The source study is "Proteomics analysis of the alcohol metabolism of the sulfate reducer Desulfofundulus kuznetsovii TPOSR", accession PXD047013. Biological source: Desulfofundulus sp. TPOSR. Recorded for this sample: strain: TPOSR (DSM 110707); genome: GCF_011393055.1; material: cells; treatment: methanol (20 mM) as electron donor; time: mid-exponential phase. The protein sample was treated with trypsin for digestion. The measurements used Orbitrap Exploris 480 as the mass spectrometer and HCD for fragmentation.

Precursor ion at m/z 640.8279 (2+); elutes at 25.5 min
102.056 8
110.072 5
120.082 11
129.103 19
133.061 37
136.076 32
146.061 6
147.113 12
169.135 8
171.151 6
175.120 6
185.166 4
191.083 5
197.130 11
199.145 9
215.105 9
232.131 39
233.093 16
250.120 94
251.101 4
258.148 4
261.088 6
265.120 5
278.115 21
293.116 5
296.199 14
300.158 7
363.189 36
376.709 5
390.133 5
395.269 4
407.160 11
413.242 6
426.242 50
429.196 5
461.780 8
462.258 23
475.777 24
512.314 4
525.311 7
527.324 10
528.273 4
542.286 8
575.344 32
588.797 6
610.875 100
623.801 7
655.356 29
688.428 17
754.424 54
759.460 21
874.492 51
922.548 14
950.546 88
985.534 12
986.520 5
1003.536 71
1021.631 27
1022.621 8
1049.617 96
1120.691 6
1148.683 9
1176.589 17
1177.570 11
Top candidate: NYEDAILVSEK
Match confidence: 0.99
Competing matches: none close
Elemental formula: C56H89N13O21
Calculated mass: 1279.6296 Da
Precursor mass error: +9.1 ppm
Intensity explained: 38%
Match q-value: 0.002
Measured neutral mass: 1279.641 Da
Peptide ends: one end was not made by the enzyme
Peak assignments: 102.056 immonium E; 129.103 y_1-H2O; 136.076 immonium Y; 147.113 y_1; 250.120 a_2; 258.148 y_2-H2O; 261.088 b_2-NH3; 278.115 b_2; 300.158 DAI internal; 363.189 y_3; 390.133 b_3-NH3; 407.160 b_3; 413.242 DAIL internal; 462.258 y_4; 575.344 y_5; 688.428 y_6; 759.460 y_7; 874.492 y_8; 985.534 y_9-H2O; 1003.536 y_9